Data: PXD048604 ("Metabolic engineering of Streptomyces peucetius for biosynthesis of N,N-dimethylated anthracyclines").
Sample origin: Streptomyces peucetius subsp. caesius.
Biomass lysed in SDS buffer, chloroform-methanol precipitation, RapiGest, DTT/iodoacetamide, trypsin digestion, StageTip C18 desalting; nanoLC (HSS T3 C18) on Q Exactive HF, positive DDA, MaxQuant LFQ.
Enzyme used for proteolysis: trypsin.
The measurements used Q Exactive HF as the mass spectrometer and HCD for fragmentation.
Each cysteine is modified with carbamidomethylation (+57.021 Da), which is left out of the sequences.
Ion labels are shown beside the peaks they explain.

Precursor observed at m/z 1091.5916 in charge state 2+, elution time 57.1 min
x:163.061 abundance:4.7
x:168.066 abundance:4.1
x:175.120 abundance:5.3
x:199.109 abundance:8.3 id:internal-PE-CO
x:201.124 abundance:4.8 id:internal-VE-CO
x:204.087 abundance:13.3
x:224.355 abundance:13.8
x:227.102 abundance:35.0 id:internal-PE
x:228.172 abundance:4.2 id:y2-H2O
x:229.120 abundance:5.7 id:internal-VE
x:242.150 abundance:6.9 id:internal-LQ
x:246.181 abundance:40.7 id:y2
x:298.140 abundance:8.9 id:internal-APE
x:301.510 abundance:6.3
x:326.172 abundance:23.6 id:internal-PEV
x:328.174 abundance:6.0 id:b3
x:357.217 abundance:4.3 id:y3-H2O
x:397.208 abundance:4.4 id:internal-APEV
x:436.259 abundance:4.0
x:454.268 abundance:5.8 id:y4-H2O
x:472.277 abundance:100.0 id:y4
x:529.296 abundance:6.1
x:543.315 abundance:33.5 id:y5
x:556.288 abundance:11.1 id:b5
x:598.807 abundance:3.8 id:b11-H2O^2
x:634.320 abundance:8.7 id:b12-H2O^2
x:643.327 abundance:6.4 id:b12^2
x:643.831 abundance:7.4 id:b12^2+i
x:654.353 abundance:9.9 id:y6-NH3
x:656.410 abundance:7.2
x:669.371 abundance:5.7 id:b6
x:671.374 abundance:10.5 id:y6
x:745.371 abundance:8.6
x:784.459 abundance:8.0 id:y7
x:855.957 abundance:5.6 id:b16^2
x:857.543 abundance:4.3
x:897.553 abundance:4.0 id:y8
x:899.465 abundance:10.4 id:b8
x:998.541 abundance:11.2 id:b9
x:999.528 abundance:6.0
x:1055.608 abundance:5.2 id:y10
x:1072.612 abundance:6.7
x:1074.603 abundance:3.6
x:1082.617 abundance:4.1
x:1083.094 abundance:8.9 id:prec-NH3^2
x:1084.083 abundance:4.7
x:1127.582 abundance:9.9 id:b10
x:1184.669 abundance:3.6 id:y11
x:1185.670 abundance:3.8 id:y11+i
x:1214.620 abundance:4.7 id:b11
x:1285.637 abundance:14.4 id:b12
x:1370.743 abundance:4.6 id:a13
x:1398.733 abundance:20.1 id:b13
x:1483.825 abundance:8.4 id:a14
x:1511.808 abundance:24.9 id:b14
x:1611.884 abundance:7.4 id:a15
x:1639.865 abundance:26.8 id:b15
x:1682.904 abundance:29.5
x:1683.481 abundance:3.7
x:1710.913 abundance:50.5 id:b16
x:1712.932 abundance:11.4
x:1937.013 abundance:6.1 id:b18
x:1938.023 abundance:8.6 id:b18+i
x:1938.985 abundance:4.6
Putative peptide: GNRVELTEVESALLQAPEVK (very strong, 99%)
Monoisotopic mass: 2181.1641 Da | Precursor mass error: +2.1 ppm | Bonds covered: 13 of 19 | Measured neutral mass: 2181.169 Da